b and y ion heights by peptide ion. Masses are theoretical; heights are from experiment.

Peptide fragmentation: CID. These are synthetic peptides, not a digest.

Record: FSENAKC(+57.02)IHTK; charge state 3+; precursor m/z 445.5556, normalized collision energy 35
147.113=1 = y1
235.108=5 = b2
248.160=2 = y2
249.655=1 = y4++
329.671=1 = y5++
339.166=1 = b6++
364.150=1 = b3
385.219=2 = y3
393.718=1 = y6++
419.182=1 = b7++
429.237=2 = y7++
475.724=1 = b8++
478.193=1 = b4
486.258=6 = y8++
498.303=1 = y4
544.253=3 = b9++
549.230=1 = b5
550.779=32 = y9++
594.296=100 = y10++
594.777=100 = b10++
658.334=4 = y5
677.325=1 = b6
786.429=1 = y6
837.356=1 = b7
857.466=1 = y7
950.440=1 = b8
971.509=1 = y8

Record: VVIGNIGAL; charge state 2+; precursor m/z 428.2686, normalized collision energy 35
132.102=22 = y1
199.144=9 = b2
203.139=5 = y2
260.160=14 = y3
312.228=5 = b3
369.250=5 = b4
373.245=34 = y4
483.293=45 = b5
487.287=3 = y5
544.309=14 = y6
596.377=100 = b6
653.398=10 = b7
657.393=12 = y7
724.435=63 = b8
756.461=1 = y8

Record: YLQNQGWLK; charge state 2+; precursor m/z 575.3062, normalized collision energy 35
252.152=1 = y4++
260.197=10 = y2
277.155=23 = b2
316.182=1 = y5++
373.203=1 = y6++
405.213=10 = b3
437.233=28 = y7++
446.276=9 = y3
493.775=15 = y8++
503.298=20 = y4
519.256=6 = b4
631.356=10 = y5
647.315=7 = b5
704.336=4 = b6
745.399=52 = y6
873.458=100 = y7
890.416=9 = b7
986.542=12 = y8
1003.500=12 = b8

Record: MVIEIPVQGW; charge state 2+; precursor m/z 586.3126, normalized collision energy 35
205.097=25 = y1
231.116=6 = b2
262.119=7 = y2
344.200=19 = b3
390.177=33 = y3
473.243=100 = b4
489.246=12 = y4
683.380=2 = b6
699.382=2 = y6
782.448=5 = b7
828.425=1 = y7
910.507=7 = b8
941.509=1 = y8
967.528=15 = b9
1040.578=1 = y9

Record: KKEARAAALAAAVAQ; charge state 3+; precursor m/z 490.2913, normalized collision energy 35
147.076=5 = y1
218.114=12 = y2
229.142=1 = b4++
307.193=1 = b5++
317.182=2 = y3
342.711=1 = b6++
378.230=1 = b7++
386.240=1 = b3
388.219=1 = y4
413.748=1 = b8++
457.277=1 = b4
459.256=1 = y5
470.290=1 = b9++
505.809=1 = b10++
506.799=1 = y11++
530.293=1 = y6
541.327=3 = b11++
542.317=1 = y12++
576.846=12 = b12++
606.838=1 = y13++
613.378=1 = b5
626.380=100 = b13++
643.377=1 = y7
661.899=89 = b14++
670.886=1 = y14++
684.415=1 = b6
755.452=1 = b7
826.489=1 = b8
856.489=1 = y10
939.573=1 = b9
1010.611=1 = b10
1152.685=1 = b12

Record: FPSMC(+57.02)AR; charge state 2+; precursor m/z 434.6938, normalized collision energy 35
175.119=6 = y1
245.128=20 = b2
246.156=4 = y2
269.117=1 = y4++
332.160=3 = b3
361.160=100 = y6++
406.187=17 = y3
463.201=1 = b4
537.227=7 = y4
623.232=2 = b5
624.259=56 = y5
694.269=6 = b6
721.312=17 = y6

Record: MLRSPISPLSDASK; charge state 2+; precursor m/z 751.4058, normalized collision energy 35
234.145=7 = y2
245.132=1 = b2
305.182=28 = y3
359.193=4 = y7++
393.221=3 = b7++
401.233=18 = b3
420.209=13 = y4
459.251=3 = y9++
488.265=14 = b4
498.289=6 = b9++
507.241=23 = y5
541.805=3 = b10++
551.293=3 = y11++
585.318=2 = b5
599.318=11 = b11++
620.325=15 = y6
629.344=13 = y12++
634.837=13 = b12++
678.353=10 = b13++
685.886=9 = y13++
698.402=66 = b6
717.378=62 = y7
785.434=80 = b7
804.410=45 = y8
882.487=2 = b8
917.494=3 = y9
995.571=45 = b9
1014.547=29 = y10
1082.603=18 = b10
1101.579=29 = y11
1197.630=100 = b11
1257.680=5 = y12
1268.667=44 = b12
1355.699=35 = b13
1370.764=1 = y13

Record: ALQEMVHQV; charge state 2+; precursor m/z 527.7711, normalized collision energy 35
185.128=11 = b2
246.145=31 = y2
307.160=3 = y5++
313.187=21 = b3
383.204=73 = y3
405.202=2 = b7++
435.711=100 = y7++
442.230=18 = b4
469.232=36 = b8++
482.272=48 = y4
492.253=37 = y8++
573.270=20 = b5
613.313=17 = y5
672.339=41 = b6
742.355=47 = y6
809.397=7 = b7
870.414=20 = y7
937.456=4 = b8

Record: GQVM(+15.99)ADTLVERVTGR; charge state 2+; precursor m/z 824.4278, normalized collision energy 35
232.140=1 = y2
285.156=2 = b3
333.188=2 = y3
432.191=8 = b4
432.257=8 = y4
465.280=3 = y8++
503.228=2 = b5
515.804=100 = y9++
573.317=4 = y10++
588.358=12 = y5
608.803=2 = b11++
608.836=2 = y11++
618.255=7 = b6
658.337=1 = b12++
682.354=2 = y12++
717.400=2 = y6
719.303=1 = b7
731.888=3 = y13++
737.372=1 = b14++
832.387=1 = b8
929.553=2 = y8
931.455=1 = b9
1030.600=53 = y9
1060.498=3 = b10
1145.627=1 = y10
1216.599=2 = b11
1216.664=2 = y11
1315.667=2 = b12
1363.700=1 = y12
1416.715=1 = b13
1462.768=1 = y13
1473.737=2 = b14

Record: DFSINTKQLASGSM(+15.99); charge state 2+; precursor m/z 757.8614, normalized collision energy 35
253.085=8 = y2
263.103=3 = b2
310.107=15 = y3
350.135=6 = b3
397.139=49 = y4
419.210=1 = y8++
463.219=3 = b4
468.176=32 = y5
524.277=1 = b9++
526.756=1 = y10++
577.262=5 = b5
581.260=11 = y6
583.298=5 = y11++
603.312=1 = b11++
626.814=16 = y12++
675.338=9 = b13++
678.309=9 = b6
700.348=6 = y13++
709.319=16 = y7
806.404=6 = b7
837.413=15 = y8
934.463=15 = b8
938.461=16 = y9
1047.547=56 = b9
1052.504=39 = y10
1118.584=100 = b10
1165.588=4 = y11
1205.616=40 = b11
1252.620=2 = y12
1262.638=11 = b12
1349.670=14 = b13
1399.689=1 = y13

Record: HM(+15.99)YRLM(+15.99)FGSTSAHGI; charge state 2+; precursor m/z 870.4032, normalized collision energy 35
285.102=4 = b2
326.182=21 = y3
397.219=7 = y4
448.165=1 = b3
484.251=3 = y5
506.231=1 = b7++
512.232=2 = y10++
534.741=1 = b8++
578.257=2 = b9++
585.299=29 = y6
604.266=6 = b4
628.781=5 = b10++
672.297=5 = b11++
672.331=5 = y7
707.816=14 = b12++
717.350=10 = b5
728.356=8 = y13++
729.353=10 = y8
776.345=100 = b13++
801.874=22 = y14++
804.856=49 = b14++
864.385=1 = b6
876.421=4 = y9
1011.454=9 = b7
1023.456=1 = y10
1068.475=3 = b8
1136.541=4 = y11
1155.507=1 = b9
1256.555=8 = b10
1292.642=4 = y12
1343.587=1 = b11
1414.624=35 = b12
1455.705=8 = y13
1602.740=3 = y14